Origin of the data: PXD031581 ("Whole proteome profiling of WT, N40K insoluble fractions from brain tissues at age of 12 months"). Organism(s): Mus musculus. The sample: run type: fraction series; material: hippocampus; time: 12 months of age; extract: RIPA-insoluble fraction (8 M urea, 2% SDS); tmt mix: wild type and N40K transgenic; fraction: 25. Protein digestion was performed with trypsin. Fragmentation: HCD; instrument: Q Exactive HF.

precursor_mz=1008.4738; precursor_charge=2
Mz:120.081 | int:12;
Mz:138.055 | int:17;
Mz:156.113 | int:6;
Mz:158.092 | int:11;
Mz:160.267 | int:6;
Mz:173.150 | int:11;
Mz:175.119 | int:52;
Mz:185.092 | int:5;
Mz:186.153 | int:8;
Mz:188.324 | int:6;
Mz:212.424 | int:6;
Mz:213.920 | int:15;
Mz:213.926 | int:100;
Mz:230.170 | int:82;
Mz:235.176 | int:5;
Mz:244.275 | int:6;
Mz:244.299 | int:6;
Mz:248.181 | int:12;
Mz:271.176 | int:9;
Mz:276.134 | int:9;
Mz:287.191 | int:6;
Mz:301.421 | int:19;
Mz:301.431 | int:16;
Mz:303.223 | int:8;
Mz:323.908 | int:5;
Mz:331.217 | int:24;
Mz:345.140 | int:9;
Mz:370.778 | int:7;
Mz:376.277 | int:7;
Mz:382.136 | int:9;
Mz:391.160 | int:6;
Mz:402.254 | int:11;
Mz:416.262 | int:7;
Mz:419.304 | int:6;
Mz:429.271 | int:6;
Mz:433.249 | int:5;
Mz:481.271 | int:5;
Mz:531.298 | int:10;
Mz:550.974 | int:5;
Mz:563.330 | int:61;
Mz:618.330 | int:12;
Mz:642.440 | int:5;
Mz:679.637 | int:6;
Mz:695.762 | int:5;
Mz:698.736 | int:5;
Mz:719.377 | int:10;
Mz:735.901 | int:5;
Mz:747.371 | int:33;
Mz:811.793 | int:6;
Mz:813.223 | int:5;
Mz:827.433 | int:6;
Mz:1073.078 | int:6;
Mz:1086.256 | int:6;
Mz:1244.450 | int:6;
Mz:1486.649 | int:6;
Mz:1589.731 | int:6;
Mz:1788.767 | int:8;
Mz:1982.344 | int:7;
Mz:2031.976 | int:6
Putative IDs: {"(tmt)-TAESEMC(cam)ATQDFQLR": "very strong, 99%"}
Precursor error: +1.9 ppm; Share of listed intensity explained: 46%; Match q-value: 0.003; Source protein: Mitochondria-eating protein (Spata18, Q0P557); Protein positions: 94-108; Protein's organism: Mus musculus; Residues whose order the peaks leave open: M6-D11, Q13-L14
Matched peaks: 230.170 (whole tag), 563.330 (y4), 175.119 (y1), 747.371 (b5), 331.217 (b1), 120.081 (F immonium), 618.330 (b4), 402.254 (b2), 158.092 (y1-NH3), 719.377 (a5), 531.298 (b3), 271.176 (y2-NH3), 345.140 (TQD internal), 303.223 (a1), 416.262 (y3), 391.160 (QDF internal)